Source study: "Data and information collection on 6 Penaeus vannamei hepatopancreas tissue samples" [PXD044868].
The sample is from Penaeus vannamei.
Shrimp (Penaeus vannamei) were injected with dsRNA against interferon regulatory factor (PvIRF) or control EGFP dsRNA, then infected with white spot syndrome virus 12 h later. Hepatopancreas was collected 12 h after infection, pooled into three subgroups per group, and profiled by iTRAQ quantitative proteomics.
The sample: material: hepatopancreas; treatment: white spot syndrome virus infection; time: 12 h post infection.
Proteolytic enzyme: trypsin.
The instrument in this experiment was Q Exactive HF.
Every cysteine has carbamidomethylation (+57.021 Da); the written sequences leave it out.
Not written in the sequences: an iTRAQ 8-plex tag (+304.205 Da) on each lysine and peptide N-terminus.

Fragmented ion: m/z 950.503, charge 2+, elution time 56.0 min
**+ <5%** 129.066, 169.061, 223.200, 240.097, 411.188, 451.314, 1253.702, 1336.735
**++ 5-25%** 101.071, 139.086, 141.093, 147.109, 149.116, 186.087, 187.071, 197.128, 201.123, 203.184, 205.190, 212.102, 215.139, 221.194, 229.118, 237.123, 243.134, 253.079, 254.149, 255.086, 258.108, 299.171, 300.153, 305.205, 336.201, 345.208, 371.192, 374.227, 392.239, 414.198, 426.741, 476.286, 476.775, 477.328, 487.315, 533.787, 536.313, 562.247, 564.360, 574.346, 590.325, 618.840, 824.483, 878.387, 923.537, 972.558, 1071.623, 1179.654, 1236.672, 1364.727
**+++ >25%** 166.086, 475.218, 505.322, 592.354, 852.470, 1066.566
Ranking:
1) SLSPYVDIGQIEGAF | 99%
Chemical formula: C80[13C]7H134N19[15N]O27 | Theoretical neutral mass: 1898.9932 Da | Matched intensity: 72% | Bonds covered: 10 of 14 | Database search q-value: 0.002 | From protein: Xanthine dehydrogenase (C7M84_013571, A0A3R7NW33) | Termini: one end was not made by the enzyme | Order not shown by the fragments: P4-Y5, V6-D7, I11-G13
Fragment assignments:
1066.57	b7
592.35	b3
852.47	b5
166.09	y1
475.22	int(PYVD)
505.32	b2
574.35	b3-H2O
186.09	int(GQ)
392.24	b1
1364.73	b10
300.15	int(IEG)
243.13	int(IE)
201.12	int(LS)
299.17	int(IGQ)
1179.65	b8
229.12	int(DI)
1236.67	b9
101.07	immonium Q
237.12	y2
187.07	int(EG)
258.11	int(EGA)
371.19	int(QIE)
487.32	b2-H2O
414.20	int(DIGQ)
215.14	int(IE-CO)
477.33	a2
564.36	a3
240.10	int(EGA-H2O)
169.06	int(EG-H2O)
1336.74	a10
129.07	int(GA)